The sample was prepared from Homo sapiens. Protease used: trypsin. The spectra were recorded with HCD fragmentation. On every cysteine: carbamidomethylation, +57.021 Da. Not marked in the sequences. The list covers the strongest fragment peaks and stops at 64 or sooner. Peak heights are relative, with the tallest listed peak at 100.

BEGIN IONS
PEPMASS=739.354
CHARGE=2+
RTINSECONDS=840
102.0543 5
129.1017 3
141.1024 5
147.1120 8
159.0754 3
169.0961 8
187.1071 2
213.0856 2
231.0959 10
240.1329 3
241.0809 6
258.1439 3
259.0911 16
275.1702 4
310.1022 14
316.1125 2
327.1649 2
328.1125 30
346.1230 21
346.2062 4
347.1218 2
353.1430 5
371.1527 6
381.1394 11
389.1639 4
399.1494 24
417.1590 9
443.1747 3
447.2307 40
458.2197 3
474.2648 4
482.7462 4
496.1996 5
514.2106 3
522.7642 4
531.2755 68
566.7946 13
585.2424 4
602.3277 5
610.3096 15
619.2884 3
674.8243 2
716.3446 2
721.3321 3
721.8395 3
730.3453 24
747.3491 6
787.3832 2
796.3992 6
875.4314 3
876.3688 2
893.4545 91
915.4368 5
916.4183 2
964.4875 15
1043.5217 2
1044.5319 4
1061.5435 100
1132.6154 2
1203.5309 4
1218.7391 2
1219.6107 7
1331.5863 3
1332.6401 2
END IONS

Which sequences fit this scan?
EESAPAPGHQQAQK (near certain)

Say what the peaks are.
147.1120 y1, 275.1702 y2, 346.2062 y3, 474.2648 y4, 602.3277 y5, 796.3992 y7, 893.4545 y8, 447.2307 y8 2+, 964.4875 y9, 482.7462 y9 2+, 1061.5435 y10, 531.2755 y10 2+, 566.7946 y11 2+, 1219.6107 y12, 610.3096 y12 2+, 674.8243 y13 2+, 259.0911 b2, 346.1230 b3, 417.1590 b4, 514.2106 b5, 585.2424 b6, 1203.5309 b12, 1331.5863 b13, 129.1017 y1-H2O, 258.1439 y2-NH3, 522.7642 y10-NH3 2+, 241.0809 b2-H2O, 328.1125 b3-H2O, 399.1494 b4-H2O, 496.1996 b5-H2O, 102.0543 a1, 231.0959 a2, 389.1639 a4, 730.3453 p-H2O 2+, 141.1024 AP-CO internal, 159.0754 SA internal, 169.0961 AP internal, 240.1329 APA internal, 327.1649 SAPA internal, 619.2884 PGHQQA internal

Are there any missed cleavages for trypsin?
Missed cleavages: none.

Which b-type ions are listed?
b2, b3, b4, b5, b6, b12 and b13.

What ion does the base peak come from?
The ion observed at m/z 1061.5435 is y10. It represents the last 10 residues (PAPGHQQAQK), charge 1+.